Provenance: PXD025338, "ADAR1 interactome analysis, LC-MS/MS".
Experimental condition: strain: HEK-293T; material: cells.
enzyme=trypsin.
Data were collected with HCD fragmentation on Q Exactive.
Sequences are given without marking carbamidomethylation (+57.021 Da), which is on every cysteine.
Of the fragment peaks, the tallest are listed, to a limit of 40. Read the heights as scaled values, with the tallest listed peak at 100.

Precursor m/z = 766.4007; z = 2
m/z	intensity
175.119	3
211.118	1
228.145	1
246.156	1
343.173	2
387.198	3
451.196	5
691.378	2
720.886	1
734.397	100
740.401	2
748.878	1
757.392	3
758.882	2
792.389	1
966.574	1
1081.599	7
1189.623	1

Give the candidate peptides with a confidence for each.
- ARDINAVLIDM(+15.99)ER: confident, 99%

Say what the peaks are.
y1 175.119, y3 451.196, y6 792.389, y10 1189.623, b2 228.145, b3 343.173, b7 740.401, b9 966.574, b10 1081.599, y3-CH4SO 387.198, b2-NH3 211.118, prec-CH4SO^2 734.397, prec-H2O^2 757.392

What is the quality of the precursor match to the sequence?
m/z (calc) = 766.3985; error = +2.9 ppm.